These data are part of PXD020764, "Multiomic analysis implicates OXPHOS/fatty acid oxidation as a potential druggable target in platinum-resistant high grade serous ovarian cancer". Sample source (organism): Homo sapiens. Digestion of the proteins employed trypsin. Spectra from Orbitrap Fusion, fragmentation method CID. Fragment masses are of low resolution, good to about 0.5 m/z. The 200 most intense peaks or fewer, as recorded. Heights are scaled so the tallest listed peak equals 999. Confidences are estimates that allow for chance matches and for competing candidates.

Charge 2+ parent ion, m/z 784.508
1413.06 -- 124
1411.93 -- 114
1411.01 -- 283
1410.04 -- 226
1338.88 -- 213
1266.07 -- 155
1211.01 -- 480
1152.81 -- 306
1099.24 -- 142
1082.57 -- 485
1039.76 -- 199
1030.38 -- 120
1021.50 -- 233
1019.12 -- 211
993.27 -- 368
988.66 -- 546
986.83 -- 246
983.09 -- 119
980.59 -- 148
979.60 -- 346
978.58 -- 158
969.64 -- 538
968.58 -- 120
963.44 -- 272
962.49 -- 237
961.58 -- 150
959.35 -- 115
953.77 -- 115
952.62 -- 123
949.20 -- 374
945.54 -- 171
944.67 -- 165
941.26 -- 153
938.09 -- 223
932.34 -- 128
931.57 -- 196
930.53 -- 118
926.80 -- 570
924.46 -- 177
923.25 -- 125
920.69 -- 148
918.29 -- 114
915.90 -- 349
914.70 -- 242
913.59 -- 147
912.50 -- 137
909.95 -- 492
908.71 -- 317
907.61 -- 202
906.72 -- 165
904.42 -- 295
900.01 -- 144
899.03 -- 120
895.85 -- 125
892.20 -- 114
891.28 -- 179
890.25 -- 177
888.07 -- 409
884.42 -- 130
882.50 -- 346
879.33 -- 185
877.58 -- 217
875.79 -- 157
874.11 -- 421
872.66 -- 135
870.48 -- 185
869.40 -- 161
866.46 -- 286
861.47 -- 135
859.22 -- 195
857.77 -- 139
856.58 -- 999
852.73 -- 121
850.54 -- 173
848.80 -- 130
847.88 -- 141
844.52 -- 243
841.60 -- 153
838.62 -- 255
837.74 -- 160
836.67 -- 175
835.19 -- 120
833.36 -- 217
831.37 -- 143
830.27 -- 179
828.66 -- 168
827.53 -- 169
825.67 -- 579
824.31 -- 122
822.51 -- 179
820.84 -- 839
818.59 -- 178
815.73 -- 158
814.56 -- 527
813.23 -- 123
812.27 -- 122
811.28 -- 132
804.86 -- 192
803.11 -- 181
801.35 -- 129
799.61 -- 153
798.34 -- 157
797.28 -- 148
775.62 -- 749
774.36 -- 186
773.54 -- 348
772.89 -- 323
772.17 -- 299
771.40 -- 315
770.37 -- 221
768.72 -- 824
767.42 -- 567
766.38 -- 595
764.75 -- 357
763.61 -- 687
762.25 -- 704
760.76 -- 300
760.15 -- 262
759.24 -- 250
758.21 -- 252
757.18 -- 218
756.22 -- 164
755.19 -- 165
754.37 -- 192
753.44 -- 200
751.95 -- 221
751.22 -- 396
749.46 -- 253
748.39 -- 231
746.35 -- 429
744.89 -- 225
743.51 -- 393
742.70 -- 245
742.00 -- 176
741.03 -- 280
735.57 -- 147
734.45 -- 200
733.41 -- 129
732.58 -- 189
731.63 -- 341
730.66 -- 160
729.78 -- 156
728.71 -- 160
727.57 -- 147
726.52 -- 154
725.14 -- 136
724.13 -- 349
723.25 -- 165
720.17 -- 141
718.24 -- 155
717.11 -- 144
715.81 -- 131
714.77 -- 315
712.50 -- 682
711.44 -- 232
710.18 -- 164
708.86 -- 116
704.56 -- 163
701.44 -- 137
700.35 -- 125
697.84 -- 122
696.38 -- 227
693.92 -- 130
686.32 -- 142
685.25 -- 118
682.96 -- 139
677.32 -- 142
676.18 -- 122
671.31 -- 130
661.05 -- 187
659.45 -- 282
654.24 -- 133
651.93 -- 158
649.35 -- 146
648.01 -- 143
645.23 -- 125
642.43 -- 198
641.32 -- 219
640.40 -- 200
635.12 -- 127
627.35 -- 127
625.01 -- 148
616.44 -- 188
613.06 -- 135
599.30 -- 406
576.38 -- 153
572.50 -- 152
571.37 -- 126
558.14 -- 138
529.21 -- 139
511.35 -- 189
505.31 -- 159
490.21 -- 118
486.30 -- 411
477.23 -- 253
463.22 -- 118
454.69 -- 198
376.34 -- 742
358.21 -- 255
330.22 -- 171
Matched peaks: 856.58: y7, 775.62: precursor-H2O^2, 712.50: b4, 825.67: b5, 926.80: b6, 969.64: y8, 1082.57: y9, 1211.01: y10, 486.30: b2, 599.30: b3, 743.51: y6, 1152.81: b8, 358.21: b1, 1039.76: b7, 330.22: a1, 857.77: y7 isotope, 571.37: a3
Proposed sequence: (tmt)-QQLLLTLLLQR
Confidence: 99%
Molecular formula: C69[13C]4H131N18[15N]O18 | Cleavages seen: 8 of 10 | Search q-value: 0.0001 | Protein: Nesprin-2 (SYNE2, Q8WXH0) | Protein positions: 3524-3534 | Species: Homo sapiens | Stretches of unproven order: L9-R11